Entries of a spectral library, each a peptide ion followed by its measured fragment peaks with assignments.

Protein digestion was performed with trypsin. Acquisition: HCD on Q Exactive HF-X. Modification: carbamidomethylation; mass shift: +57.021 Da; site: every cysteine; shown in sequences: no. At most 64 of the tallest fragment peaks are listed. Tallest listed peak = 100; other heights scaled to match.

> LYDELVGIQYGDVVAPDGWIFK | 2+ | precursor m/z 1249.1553
136.078	14	Y immonium
147.115	8	y1
243.138	12	int(EL)
245.081	14	int(DE)
249.163	9	a2
270.185	7	int(LVG)
277.159	10	b2
279.102	6	int(YD)
294.186	20	y2
300.948	17	?
342.207	7	int(ELV)
358.166	33	int(DEL)
392.188	20	b3
407.269	14	y3
408.145	15	int(YDE)
418.953	6	?
456.196	9	int(PDGW)
457.236	16	int(DELV)
471.251	11	?
493.232	11	?
494.309	6	?
503.223	6	b4-H2O
514.253	6	?
521.232	47	b4
569.281	10	int(PDGWI)
570.319	11	?
575.280	8	?
589.293	12	?
606.319	19	a5
616.306	6	b5-H2O
620.302	18	?
627.341	10	?
634.316	31	b5
640.320	8	?
650.376	36	y5
688.360	10	?
691.336	12	?
705.383	10	?
716.345	8	int(PDGWIF)
733.381	24	b6
740.431	7	?
762.414	8	a7
772.397	7	b7-H2O
790.408	26	b7
804.422	9	?
862.457	100	y7
903.489	17	b8
933.496	69	y8
1032.562	27	y9
1045.578	8	?
1097.038	8	?
1097.531	12	?
1116.610	7	?
1131.640	16	y10
1246.661	8	y11
1303.687	34	y12
1466.747	29	y13
1577.801	21	?
1578.783	18	?
1594.829	17	?
1595.799	16	?
1707.900	8	y15
1764.920	37	y16
1864.970	9	?
Confidence: 99%